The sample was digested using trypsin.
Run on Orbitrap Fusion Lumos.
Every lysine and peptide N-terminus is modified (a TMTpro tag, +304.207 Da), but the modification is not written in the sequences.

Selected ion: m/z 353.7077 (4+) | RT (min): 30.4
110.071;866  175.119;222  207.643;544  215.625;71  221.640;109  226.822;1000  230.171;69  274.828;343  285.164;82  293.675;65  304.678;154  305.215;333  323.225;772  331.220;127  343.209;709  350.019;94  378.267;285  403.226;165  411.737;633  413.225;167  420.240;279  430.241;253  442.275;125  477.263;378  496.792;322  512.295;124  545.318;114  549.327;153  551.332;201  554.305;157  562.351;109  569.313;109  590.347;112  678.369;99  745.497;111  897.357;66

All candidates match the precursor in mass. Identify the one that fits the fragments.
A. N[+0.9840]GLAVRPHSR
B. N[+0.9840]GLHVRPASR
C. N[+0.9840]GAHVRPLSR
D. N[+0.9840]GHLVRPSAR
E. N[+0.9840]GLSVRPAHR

Result: B, N[+0.9840]GLHVRPASR.

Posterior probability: 0.99
Ion assignments: imm(H) (110.071), y1 (175.119), y4^2 (215.625), y7^3 (274.828), y5-17^2 (285.164), y5^2 (293.675), cleaved tag (305.215), y6^2 (343.209), y7-17^2 (403.226), y7^2 (411.737), b1 (420.240), y4 (430.241), b2 (477.263), y9^2 (496.792), a3 (562.351), y5-17 (569.313), b3 (590.347)